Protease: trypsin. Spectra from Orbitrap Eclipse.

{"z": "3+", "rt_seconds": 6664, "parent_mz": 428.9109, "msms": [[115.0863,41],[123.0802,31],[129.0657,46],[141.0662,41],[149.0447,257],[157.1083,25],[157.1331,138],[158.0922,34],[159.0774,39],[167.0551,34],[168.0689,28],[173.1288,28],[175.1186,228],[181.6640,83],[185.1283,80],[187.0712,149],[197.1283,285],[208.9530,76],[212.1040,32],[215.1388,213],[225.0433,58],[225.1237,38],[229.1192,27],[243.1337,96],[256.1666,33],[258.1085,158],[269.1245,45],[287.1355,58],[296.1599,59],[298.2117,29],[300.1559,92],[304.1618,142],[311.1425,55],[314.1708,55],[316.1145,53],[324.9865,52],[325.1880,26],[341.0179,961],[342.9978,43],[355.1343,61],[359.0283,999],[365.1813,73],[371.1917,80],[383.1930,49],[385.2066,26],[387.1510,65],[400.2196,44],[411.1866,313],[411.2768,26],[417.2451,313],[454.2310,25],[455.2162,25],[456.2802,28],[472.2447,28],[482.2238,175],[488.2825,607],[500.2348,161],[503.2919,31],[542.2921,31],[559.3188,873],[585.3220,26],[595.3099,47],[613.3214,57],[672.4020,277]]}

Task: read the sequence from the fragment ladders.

Neutral mass 1283.711 Da (precursor m/z 428.9109, 3+).

y series, read from the C-terminus, starting from water plus a proton (19.018):
y1 175.1186: +156.1008 = R
y2 304.1618: +129.0432 = E
y3 417.2451: +113.0833 = L/I
y4 488.2825: +71.0374 = A
y5 559.3188: +71.0363 = A
y6 672.4020: +113.0832 = L/I
Gap between the last y ion and the whole peptide (MH+): 612.32 = residues left unassigned

b ions read from the N-terminal end; the starting point is a proton (1.007):
b2 243.1337: +242.1264 = possibly E + L/I, or K + N (order not shown)
b3 314.1708: +71.0371 = A
b? 500.2348: +186.0640 = possibly W, or A + D, or E + G (order not shown)
b? 613.3214: +113.0866 = L/I

These steps get as far as {242.1264}A{186.0640}LLAALER, leaving the gaps open. L stands for leucine or isoleucine, which have the same mass.

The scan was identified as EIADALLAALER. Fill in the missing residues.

EI accounts for the 242.1264 gap (calc. 242.127).
DA accounts for the 186.0640 gap (calc. 186.064).
The whole peptide comes to 1283.709 Da, against 1283.711 measured.

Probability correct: 99%
Annotation: y1-H2O = 157.1083, int IA-CO = 157.1331, y1-NH3 = 158.0922, int AD-CO = 159.0774, y1 = 175.1186, int IA = 185.1283, int AD = 187.0712, a2 = 215.1388, b2-H2O = 225.1237, b2 = 243.1337, int LAA = 256.1666, int ADA = 258.1085, y2-NH3 = 287.1355, b3-H2O = 296.1599, int ALL = 298.2117, int IAD = 300.1559, y2 = 304.1618, b3 = 314.1708, int IADA = 371.1917, int AALE = 385.2066, y3-NH3 = 400.2196, b4-H2O = 411.1866, y3 = 417.2451, b5-H2O = 482.2238, y4 = 488.2825, b5 = 500.2348, y5-NH3 = 542.2921, y5 = 559.3188, a6 = 585.3220, b6-H2O = 595.3099, b6 = 613.3214, y6 = 672.4020